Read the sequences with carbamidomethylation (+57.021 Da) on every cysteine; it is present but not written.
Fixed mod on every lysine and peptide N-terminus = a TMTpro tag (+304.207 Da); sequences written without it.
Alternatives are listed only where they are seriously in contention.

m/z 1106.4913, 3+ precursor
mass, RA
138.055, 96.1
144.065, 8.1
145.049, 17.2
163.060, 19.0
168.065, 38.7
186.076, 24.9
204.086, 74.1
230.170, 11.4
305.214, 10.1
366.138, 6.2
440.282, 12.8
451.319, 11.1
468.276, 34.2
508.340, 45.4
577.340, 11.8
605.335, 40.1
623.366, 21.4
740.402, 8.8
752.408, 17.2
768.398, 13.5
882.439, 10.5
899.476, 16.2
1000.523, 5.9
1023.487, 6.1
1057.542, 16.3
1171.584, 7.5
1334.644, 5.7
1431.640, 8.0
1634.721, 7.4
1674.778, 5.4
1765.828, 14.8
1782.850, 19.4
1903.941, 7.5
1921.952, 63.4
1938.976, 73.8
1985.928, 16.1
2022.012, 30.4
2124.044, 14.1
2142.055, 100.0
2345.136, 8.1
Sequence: YHYN[Glycan:HexNAc2Hex6]GTFEDGK 90%
Mods: an N-glycan of composition HexNAc2Hex6 on N4
Calculated monoisotopic mass: 3316.4526 Da
Explained intensity: 76%
Bonds covered: 10 of 10
Protein: Peptidyl-prolyl cis-trans isomerase FKBP10 (Fkbp10, Q61576)
Protein positions: 66-76
Species: Mus musculus
Peaks accounted for: oxonium HexNAc fragment (138.06), oxonium HexNAc fragment (144.07), oxonium HexNAc-2H2O (168.07), oxonium HexNAc-H2O (186.08), oxonium HexNAc (204.09), intact tag (305.21), oxonium HexHexNAc (366.14), a1 (440.28), y1 (451.32), b1 (468.28), y2 (508.34), a2 (577.34), b2 (605.34), y3 (623.37), a3 (740.40), y4 (752.41), b3 (768.40), b4 (882.44), y5 (899.48), y6 (1000.52), b6-NH3 (1023.49), y7 (1057.54), y8 (1171.58), y9 (1334.64), b9 (1431.64), Y0 (1938.98), Y1 (2142.06), Y2 (2345.14)

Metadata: The sample was taken from Mus musculus. Recorded for this sample: material: chondrocytes; extract: total protein (unenriched); fraction: 11. The proteins were cleaved with trypsin. The mass spectrometer used for acquisition was Orbitrap Fusion Lumos.